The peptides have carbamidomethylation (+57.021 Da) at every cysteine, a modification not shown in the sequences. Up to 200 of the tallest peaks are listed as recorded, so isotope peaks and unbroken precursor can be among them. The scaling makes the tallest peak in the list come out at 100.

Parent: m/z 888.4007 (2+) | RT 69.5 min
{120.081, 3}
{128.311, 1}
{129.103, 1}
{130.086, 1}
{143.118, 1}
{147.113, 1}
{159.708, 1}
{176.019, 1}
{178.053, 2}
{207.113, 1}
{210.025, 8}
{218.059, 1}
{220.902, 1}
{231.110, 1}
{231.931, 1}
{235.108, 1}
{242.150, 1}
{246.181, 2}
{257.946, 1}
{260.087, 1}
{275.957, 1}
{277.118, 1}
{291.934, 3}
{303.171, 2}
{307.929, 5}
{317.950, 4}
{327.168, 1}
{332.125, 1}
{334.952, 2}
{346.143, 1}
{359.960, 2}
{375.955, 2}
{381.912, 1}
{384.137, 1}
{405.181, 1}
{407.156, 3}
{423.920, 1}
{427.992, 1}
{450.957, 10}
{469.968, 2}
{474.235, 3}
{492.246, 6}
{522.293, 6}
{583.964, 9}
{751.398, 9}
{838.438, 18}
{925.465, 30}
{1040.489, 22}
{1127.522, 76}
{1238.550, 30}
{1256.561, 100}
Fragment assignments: y1 (147.113) | y2 (246.181) | y4 (522.293) | y6 (751.398) | y7 (838.438) | y8 (925.465) | y9 (1040.489) | y10 (1127.522) | y11 (1256.561) | b2 (235.108) | b4 (407.156) | y1-H2O (129.103) | y1-NH3 (130.086) | y11-H2O (1238.550) | b3-H2O (332.125) | a2 (207.113) | internal-SDG (260.087) | internal-FE (277.118) | imm. F (120.081)
Proposed sequence: FSDGLESN[Deamidated]SSTQFEVK (99%)
Formula: C76H114N18O31
Monoisotopic mass: 1774.7897 Da
Bond coverage: 11 of 15
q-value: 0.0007
Precursor neutral mass: 1774.787 Da
Order taken from the database: F1-S2, D3-G4, T11-Q12, F13-E14

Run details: The material is from Homo sapiens. Decellularized tissue sections; ECM enriched, solubilized in 8 M urea, reduced, alkylated, Lys-C and trypsin digested; label-free nanoUPLC-MS/MS (Orbitrap), Mascot search. Conditions of this sample: clinical group: ovarian cancer metastasis; extract: ECM enrichment, urea solubilization, trypsin digest. The proteins had been digested by trypsin. Recorded on Q Exactive.